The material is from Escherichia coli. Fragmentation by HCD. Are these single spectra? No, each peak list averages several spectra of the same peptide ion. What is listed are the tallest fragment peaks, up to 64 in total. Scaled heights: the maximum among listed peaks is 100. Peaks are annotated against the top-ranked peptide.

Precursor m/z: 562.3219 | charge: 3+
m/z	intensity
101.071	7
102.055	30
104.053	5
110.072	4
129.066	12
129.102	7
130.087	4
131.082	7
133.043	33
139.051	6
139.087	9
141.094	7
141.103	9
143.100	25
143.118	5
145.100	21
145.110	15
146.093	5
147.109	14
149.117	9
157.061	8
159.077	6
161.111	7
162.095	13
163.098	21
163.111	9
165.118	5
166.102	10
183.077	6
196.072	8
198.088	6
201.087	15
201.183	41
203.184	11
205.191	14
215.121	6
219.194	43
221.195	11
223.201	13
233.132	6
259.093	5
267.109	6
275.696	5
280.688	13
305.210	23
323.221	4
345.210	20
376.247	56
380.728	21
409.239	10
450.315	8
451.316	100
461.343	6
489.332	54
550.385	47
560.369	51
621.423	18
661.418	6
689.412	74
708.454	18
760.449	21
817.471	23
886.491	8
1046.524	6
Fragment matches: y1 +K(+304.21) = 451.32, y2 +V = 550.39, y2(2+) = 275.70, y3 +A = 621.42, y4 +S = 708.45, b1 +(+304.21)-A = 376.25, b2 +L = 489.33, b3 +A = 560.37, b4 +E = 689.41, b5 +A = 760.45, b6 +G = 817.47, b8-18 = 1046.52, a4 = 661.42, internal-AG-28 = 101.07, internal-AG = 129.07, internal-SA-28 = 131.08, internal-SA = 159.08, internal-AE-18 = 183.08, internal-AE = 201.09, immonium E = 102.06, immonium C(cam) = 133.04, intact tag = 305.21
Sequences that fit:
1. (+304.21)-ALAEAGC(+57.02)SAVK(+304.21), probability 0.99
Cleavages seen: 10 of 10; Source protein: Inosine-5'-monophosphate dehydrogenase (guaB, P0ADG7); Order not fixed by the main ion series: none